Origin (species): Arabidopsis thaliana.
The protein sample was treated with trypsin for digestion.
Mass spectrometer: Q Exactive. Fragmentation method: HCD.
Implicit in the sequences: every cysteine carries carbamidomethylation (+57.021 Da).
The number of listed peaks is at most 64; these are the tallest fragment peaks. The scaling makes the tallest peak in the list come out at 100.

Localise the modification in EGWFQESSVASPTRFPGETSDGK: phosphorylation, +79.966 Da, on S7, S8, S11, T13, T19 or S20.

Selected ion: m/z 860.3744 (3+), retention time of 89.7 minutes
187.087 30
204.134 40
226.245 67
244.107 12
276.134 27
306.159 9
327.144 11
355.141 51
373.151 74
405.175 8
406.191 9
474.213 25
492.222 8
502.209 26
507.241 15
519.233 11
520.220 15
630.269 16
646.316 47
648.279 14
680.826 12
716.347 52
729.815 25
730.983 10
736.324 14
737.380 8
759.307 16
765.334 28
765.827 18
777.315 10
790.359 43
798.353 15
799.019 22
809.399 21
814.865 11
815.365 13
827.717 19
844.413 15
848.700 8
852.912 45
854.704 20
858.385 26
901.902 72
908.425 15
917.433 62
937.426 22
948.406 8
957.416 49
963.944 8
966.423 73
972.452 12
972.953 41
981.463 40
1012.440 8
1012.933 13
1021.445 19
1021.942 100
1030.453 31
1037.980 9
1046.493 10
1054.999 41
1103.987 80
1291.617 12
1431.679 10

Result: site S11, EGWFQESSVAS[Phospho]PTRFPGETSDGK. Modification at S11 explains y12²⁺ at 646.316 and y12 at 1291.617; modification at T13 does not. The site that agrees with y13²⁺ at 729.815, y14²⁺ at 765.334 and y15²⁺ at 814.865 is S11 and not S8. y13²⁺ at 729.815, y14²⁺ at 765.334 and y16²⁺ at 858.385: consistent with S11, not with S7.

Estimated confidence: almost certain
Ion assignments: y19-NH3²⁺ = 1021.942; y20²⁺ = 1103.987; b3 = 373.151; y18²⁺ = 966.423; y17²⁺ = 901.902; y18-H3PO4²⁺ = 917.433; y14-H3PO4²⁺ = 716.347; b3-H2O = 355.141; y18-H2O²⁺ = 957.416; y12²⁺ = 646.316; y17-H3PO4²⁺ = 852.912; y8 = 790.359; y20-H3PO4²⁺ = 1054.999; y2 = 204.134; y19-H3PO4²⁺ = 981.463; y19²⁺ = 1030.453; y14²⁺ = 765.334; int FQ = 276.134; b4-H2O = 502.209; y16²⁺ = 858.385; y13²⁺ = 729.815; y9 = 937.426; y16-H3PO4²⁺ = 809.399; precursor-NH3³⁺ = 854.704; y19-H2O²⁺ = 1021.445; precursor-H3PO4³⁺ = 827.717; b5-H2O = 630.269; b6-H2O = 759.307; b4 = 520.220; y5 = 507.241; y21³⁺ = 798.353; y20³⁺ = 736.324; b5 = 648.279; y15²⁺ iso1 = 815.365; y12 = 1291.617; int GW = 244.107; y13-H3PO4²⁺ = 680.826; y15²⁺ = 814.865; int GWFQ = 519.233; b6 = 777.315; y14-H3PO4 = 1431.679; y4 = 406.191; a4 = 492.222; int FQE = 405.175